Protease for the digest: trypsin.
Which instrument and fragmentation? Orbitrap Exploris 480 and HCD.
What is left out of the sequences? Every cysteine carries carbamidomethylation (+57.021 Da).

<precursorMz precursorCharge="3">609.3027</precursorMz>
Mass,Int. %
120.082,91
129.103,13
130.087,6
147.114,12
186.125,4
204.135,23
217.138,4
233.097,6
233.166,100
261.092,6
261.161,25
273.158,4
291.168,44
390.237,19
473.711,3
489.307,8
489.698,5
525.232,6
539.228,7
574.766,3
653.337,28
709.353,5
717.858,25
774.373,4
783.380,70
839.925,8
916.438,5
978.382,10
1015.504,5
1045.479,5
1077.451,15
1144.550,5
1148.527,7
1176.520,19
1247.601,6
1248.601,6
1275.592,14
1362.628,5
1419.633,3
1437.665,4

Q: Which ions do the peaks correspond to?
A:
ion	m/z
y1	147.114
y2	204.135
y3	291.168
y4	390.237
y5	489.307
y13(2+)	653.337
y14(2+)	717.858
y15(2+)	783.380
y16(2+)	839.925
b2	261.161
y1-H2O	129.103
y1-NH3	130.087
y2-H2O	186.125
y3-H2O	273.158
y15-H2O(2+)	774.373
a2	233.166
int(ME-CO)	233.097
int(ME)	261.092
immonium F	120.082

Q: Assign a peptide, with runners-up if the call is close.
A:
1. FIMESGARGCEVVVSGK (prob. 99%)

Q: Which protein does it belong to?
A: 40S ribosomal protein S3 (LOC113506500, A0A7E5WWC3), residues 126 to 142; it is shared, with other genes numbering 1.